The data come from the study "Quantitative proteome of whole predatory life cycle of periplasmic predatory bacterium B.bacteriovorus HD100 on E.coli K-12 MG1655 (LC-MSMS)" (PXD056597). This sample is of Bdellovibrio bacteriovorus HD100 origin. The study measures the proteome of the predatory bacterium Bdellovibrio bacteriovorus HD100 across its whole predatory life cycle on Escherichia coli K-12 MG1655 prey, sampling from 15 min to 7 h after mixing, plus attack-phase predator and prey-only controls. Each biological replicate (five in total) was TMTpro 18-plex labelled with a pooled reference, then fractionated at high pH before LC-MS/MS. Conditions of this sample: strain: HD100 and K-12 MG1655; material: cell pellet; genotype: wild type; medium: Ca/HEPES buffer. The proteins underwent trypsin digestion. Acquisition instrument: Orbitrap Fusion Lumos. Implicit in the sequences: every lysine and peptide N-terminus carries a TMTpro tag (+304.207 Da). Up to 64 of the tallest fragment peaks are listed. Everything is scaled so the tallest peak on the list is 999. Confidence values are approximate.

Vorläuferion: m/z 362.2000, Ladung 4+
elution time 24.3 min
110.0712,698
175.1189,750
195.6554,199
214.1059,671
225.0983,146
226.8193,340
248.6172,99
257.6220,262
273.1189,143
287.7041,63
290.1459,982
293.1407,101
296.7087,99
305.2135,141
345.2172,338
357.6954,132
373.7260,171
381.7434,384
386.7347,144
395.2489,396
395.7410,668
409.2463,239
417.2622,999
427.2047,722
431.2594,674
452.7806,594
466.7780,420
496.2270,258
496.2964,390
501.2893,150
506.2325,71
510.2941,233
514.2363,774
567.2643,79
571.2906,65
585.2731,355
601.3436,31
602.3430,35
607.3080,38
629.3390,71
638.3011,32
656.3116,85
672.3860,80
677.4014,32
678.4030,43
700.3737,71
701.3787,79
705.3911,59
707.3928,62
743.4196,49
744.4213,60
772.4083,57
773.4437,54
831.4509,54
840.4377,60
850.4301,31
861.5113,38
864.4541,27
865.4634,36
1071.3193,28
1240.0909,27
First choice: IRDTAASHDR, 99%
Mods: only the fixed ones
Calculated monoisotopic mass: 1444.7707 Da
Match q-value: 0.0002
Protein's organism: Bdellovibrio bacteriovorus
Measured neutral mass: 1444.771 Da
Stretches of unproven order: I1-R2
Assigned peaks:
110.0712  H immonium
175.1189  y1
214.1059  y3^2
225.0983  internal SH
248.6172  y4-H2O^2
257.6220  y4^2
273.1189  y2-NH3
287.7041  b2^2
290.1459  y2
293.1407  y5^2
305.2135  intact tag
345.2172  b3^2
357.6954  precursor-H2O^4
386.7347  b4-H2O^2
395.7410  b4^2
427.2047  y3
431.2594  b5^2
466.7780  b6^2
496.2270  y4-H2O
501.2893  b7-H2O^2
506.2325  y9-NH3^2
510.2941  b7^2
514.2363  y4
567.2643  y5-H2O
585.2731  y5
638.3011  y6-H2O
656.3116  y6
773.4437  b4-NH3
861.5113  b5